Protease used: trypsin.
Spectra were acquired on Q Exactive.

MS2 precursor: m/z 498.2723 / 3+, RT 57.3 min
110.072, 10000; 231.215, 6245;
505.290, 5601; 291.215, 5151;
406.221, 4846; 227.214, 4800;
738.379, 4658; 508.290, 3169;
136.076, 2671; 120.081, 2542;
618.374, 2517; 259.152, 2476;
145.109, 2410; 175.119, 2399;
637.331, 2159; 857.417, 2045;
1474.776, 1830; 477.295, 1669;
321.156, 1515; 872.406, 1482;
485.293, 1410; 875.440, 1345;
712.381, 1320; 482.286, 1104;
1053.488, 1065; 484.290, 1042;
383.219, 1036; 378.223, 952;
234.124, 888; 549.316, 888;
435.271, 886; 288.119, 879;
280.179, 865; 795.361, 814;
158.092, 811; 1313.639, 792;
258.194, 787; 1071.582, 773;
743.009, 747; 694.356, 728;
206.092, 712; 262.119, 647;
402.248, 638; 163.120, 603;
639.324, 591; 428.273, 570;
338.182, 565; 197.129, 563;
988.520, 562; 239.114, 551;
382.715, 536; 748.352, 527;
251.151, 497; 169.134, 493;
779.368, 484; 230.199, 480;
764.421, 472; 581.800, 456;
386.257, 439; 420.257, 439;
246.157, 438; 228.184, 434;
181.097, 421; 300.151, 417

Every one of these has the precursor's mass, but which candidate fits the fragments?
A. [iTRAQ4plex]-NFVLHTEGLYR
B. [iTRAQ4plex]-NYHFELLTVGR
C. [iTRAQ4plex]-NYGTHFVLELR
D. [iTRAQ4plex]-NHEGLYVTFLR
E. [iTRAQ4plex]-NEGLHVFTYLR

A, peptide [iTRAQ4plex]-NFVLHTEGLYR.

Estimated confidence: 99%
Peaks accounted for:
- 175.119: y1+
- 338.182: y2+
- 508.290: y4+
- 637.331: y5+
- 738.379: y6+
- 875.440: y7+
- 988.520: y8+
- 259.152: b1+
- 406.221: b2+
- 505.290: b3+
- 618.374: b4+
- 378.223: b5++
- 158.092: y1-NH3+
- 321.156: y2-NH3+
- 477.295: a3+
- 239.114: HT internal
- 251.151: LH internal
- 288.119: TEG internal
- 110.072: imm(H)
- 120.081: imm(F)
- 136.076: imm(Y)
- 145.109: whole tag